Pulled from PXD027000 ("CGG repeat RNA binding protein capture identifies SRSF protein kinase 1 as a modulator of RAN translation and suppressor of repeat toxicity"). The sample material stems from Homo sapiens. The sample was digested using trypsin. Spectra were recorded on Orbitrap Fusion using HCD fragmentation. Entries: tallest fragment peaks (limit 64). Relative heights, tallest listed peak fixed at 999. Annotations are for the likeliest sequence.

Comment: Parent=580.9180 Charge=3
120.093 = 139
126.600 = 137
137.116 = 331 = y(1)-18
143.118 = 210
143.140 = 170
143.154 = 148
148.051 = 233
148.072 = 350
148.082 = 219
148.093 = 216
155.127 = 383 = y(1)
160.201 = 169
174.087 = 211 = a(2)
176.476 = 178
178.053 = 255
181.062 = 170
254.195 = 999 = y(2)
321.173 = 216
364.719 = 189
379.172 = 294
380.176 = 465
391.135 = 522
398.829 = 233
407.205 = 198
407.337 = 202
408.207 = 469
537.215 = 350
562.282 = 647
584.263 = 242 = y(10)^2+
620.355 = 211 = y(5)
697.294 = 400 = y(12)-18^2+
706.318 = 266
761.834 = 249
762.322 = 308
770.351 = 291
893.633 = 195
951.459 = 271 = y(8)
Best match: NSQEDSEDSEDK(+8.01)DVK(+8.01) - 85%
Modified residues: a heavy SILAC label on K12 and a heavy SILAC label on K15; Formula: C54[13C]12H105N15[15N]4O35; Theoretical neutral mass: 1739.7304 Da; Matched intensity: 28%; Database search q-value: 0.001; Protein: Nuclear ubiquitous casein and cyclin-dependent kinase substrate 1 (NUCKS1, Q9H1E3); Protein's organism: Homo sapiens